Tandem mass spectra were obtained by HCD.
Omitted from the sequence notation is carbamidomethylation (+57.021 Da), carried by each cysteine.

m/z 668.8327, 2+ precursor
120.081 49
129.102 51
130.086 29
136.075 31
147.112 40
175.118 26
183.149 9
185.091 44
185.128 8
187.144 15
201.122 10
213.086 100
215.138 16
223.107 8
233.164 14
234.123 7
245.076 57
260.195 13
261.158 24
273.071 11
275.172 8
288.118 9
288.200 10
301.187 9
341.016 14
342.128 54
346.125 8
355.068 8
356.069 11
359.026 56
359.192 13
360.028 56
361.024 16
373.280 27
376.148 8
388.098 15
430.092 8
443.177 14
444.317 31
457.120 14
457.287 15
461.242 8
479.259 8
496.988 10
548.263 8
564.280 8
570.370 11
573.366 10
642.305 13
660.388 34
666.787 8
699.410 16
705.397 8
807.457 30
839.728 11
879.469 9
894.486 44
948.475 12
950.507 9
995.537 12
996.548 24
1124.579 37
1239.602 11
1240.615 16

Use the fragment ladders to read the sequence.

Precursor: m/z 668.8327; charge: 2+; neutral mass: 1335.651 Da.

y series, read from the C-terminus, starting from water plus a proton (19.018):
y1 147.112: +128.094 = K
y2 260.195: +113.083 = L/I
y3 373.280: +113.085 = L/I
y4 444.317: +71.037 = A
y6 660.388: +216.071 = possibly D + T, or E + S (order not shown)
y7 807.457: +147.069 = F
y8 894.486: +87.029 = S
y9 995.537: +101.051 = T
y10 1124.579: +129.042 = E
y11 1239.602: +115.023 = D
The whole peptide (MH+) lies 97.06 above the last y ion, matching P

b-ion series, N-terminus onward, starting at 1.007 (a proton):
b2 213.086: +212.079 = possibly D + P (order not shown)
b3 342.128: +129.042 = E
b4 443.177: +101.049 = T

Together the steps give PDETSF[gap 216.071]ALLK, with each open stretch written as its mass. L = Leu or Ile.

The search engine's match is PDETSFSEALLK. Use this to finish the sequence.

216.071: SE, 216.075 by calculation
The whole peptide comes to 1335.656 Da, against 1335.651 measured.

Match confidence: 99%
Fragment assignments:
147.11,y1 +K
260.20,y2 +L
373.28,y3 +L
444.32,y4 +A
660.39,y6 +SE
807.46,y7 +F
894.49,y8 +S
995.54,y9 +T
1124.58,y10 +E
1239.60,y11 +D
213.09,b2 +PD
342.13,b3 +E
443.18,b4 +T
129.10,y1-H2O
130.09,y1-NH3
185.09,a2
185.13,int. AL
245.08,int. DE
288.12,int. SEA
346.13,int. DET
120.08,imm. F
1240.62,y11 isotope